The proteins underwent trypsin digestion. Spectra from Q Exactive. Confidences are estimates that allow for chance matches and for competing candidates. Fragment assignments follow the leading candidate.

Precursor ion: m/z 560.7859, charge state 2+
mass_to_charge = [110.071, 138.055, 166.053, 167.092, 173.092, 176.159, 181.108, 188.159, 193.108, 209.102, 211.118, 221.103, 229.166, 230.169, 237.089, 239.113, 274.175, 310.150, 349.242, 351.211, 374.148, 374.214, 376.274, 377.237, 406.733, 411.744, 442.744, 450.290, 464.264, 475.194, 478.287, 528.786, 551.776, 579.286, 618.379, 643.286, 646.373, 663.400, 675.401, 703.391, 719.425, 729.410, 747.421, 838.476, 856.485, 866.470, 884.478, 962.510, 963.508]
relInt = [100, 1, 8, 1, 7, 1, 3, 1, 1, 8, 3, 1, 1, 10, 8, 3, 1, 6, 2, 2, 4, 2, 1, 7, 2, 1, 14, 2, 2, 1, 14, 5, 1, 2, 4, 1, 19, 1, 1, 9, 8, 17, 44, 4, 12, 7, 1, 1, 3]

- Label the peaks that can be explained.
  166.053,y1 +M[+15.9949]
237.089,y2 +A
374.148,y3 +H
475.194,y4 +T
643.286,y6 +PA
377.237,b1 +[+229.1629]-F
478.287,b2 +T
646.373,b4 +PA
747.421,b5 +T
884.478,b6 +H
442.744,b6^2+
173.092,y2-CH4SO
310.150,y3-CH4SO
579.286,y6-CH4SO
729.410,b5-H2O
866.470,b6-H2O
349.242,a1
450.290,a2
618.379,a4
719.425,a5
856.485,a6
528.786,precursor-CH4SO^2+
551.776,precursor-H2O^2+
181.108,int HA-CO
209.102,int HA
211.118,int TH-CO
221.103,int TH-H2O
239.113,int TH
110.071,imm(H)
230.169,cleaved tag

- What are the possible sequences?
  [+229.1629]-FTPATHAM[+15.9949]
Estimated probability: 0.99
Lower-ranked matches: none found

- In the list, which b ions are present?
  b1, b2, b4, b5 and b6.